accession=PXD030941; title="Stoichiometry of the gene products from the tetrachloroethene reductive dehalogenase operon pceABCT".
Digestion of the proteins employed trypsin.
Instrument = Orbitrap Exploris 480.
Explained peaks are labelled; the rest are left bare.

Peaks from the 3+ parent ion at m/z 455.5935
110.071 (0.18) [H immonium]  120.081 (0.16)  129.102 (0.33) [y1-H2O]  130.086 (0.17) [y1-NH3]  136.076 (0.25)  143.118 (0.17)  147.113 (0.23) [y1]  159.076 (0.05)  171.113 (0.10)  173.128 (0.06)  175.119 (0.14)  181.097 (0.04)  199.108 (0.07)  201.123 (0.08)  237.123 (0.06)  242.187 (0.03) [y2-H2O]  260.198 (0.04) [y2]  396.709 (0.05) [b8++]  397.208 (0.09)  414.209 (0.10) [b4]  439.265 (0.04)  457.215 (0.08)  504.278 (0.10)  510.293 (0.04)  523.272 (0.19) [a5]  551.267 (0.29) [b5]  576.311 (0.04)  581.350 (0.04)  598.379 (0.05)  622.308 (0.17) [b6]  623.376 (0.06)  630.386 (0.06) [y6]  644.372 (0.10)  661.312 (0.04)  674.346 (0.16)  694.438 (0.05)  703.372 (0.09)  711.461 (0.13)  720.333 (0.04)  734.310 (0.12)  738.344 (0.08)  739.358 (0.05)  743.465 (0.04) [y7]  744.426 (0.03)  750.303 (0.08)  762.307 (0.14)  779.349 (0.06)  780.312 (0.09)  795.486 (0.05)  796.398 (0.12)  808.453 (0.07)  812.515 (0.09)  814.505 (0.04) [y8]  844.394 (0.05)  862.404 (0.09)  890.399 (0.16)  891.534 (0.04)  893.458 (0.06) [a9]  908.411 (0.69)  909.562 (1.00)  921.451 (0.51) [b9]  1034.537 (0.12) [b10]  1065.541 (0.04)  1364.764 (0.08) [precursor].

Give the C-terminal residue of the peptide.
Lysine, K.

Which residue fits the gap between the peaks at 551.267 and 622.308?
Gap: 71.041 | Match: alanine (A) | Residue mass: 71.037

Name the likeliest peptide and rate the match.
1. REAGHALGEIALK 0.99